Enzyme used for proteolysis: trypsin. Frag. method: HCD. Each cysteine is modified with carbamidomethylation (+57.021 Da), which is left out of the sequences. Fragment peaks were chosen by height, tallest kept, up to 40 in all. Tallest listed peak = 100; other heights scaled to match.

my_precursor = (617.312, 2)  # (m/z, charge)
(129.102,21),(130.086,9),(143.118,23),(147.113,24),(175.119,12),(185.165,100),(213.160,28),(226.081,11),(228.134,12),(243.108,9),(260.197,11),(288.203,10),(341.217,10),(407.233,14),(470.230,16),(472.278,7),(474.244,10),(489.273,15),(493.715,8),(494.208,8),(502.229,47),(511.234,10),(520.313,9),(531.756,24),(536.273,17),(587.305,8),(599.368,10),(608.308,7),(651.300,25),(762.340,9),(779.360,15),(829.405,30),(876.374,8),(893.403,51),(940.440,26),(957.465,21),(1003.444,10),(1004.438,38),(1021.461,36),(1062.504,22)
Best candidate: LVQNQDEM(ox)LK [70%] or LVQNQDEM(ox)IK [30%]
Neutral mass: 1232.609 Da
Peak identities (best match): y1 = 147.113 | y2 = 260.197 | y3 = 407.233 | y4 = 536.273 | y5 = 651.300 | y6 = 779.360 | y7 = 893.403 | y8 = 1021.461 | y8(2+) = 511.234 | b2 = 213.160 | b3 = 341.217 | y1-18 = 129.102 | y1-17 = 130.086 | y4-64 = 472.278 | y5-64 = 587.305 | y6-17 = 762.340 | y7-64 = 829.405 | y7-17 = 876.374 | y8-64 = 957.465 | y8-18 = 1003.444 | y8-17 = 1004.438 | y8-18(2+) = 502.229 | a2 = 185.165 | parent-18(2+) = 608.308 | VQ internal = 228.134 | QN internal = 243.108